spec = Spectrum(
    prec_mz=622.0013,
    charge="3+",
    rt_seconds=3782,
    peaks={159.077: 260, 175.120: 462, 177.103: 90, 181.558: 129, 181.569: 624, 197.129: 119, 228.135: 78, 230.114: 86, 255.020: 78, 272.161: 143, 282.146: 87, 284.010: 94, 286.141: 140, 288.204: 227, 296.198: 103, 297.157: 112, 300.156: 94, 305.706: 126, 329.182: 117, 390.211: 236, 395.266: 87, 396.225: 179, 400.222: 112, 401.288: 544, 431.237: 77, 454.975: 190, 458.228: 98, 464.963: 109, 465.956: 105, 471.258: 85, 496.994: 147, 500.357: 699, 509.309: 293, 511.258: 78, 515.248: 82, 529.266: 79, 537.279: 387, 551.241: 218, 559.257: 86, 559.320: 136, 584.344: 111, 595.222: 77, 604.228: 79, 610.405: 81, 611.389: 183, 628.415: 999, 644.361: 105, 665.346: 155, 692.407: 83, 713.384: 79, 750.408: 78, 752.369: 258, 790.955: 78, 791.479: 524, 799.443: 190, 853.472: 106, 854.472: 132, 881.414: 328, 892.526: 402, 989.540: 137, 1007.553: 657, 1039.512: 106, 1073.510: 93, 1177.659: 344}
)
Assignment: SALGETQK[Acetyl]DTYQVLLR (confidence 99%)
Modifications: acetylation on K8
Formula: C81H134N22O28
Monoisotopic mass: 1862.9738 Da
Precursor error: +4.4 ppm
Precursor neutral mass: 1862.982 Da
Order not fixed by the main ion series: S1-A2, T6-Q7
Marked peaks: 628.415 y5+ | 500.357 y4+ | 1007.553 y8+ | 401.288 y3+ | 791.479 y6+ | 175.120 y1+ | 892.526 y7+ | 1177.659 y9+ | 159.077 b2+ | 288.204 y2+ | 611.389 y5-NH3+ | 272.161 b3+ | 286.141 int K[Acetyl]D | 989.540 y8-H2O+ | 329.182 b4+ | 400.222 int TQK[Acetyl] | 644.361 y10-H2O++ | 458.228 b5+ | 300.156 int LGE | 1073.510 b10+ | 282.146 int LGE-H2O | 230.114 int TQ | 515.248 int TQK[Acetyl]D | 529.266 int ETQK[Acetyl] | 228.135 int QV

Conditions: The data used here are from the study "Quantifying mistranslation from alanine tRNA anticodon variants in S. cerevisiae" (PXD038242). Species: Saccharomyces cerevisiae. Recorded for this sample: material: cells; medium: medium lacking leucine and uracil. Protease used: trypsin. MS2 spectra: HCD, acquired on Orbitrap Eclipse.